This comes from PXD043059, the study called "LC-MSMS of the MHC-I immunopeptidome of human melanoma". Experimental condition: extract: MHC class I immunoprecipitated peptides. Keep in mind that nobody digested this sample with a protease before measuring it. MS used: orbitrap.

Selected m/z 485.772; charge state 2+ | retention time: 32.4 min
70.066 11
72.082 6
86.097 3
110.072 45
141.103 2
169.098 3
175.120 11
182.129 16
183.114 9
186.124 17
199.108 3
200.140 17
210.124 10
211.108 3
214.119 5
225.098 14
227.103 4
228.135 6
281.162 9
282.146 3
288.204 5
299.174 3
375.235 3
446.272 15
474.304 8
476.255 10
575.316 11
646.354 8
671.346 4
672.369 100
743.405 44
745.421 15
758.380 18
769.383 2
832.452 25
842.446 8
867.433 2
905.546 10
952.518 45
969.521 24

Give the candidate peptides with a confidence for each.
QVAPEATVR, probability 99%

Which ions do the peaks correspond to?
70.066 is P immonium; 72.082 is V immonium; 141.103 is int. AP-CO; 169.098 is int. AP; 175.120 is y1; 199.108 is int. PE-CO; 200.140 is a2; 210.124 is b2-H2O; 211.108 is b2-NH3; 227.103 is int. PE; 228.135 is b2; 281.162 is b3-H2O; 282.146 is b3-NH3; 299.174 is b3; 375.235 is y3; 446.272 is y4; 575.316 is y5; 672.369 is y6; 743.405 is y7

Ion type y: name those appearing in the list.
y1, y3, y4, y5, y6 and y7.

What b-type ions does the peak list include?
b2 and b3.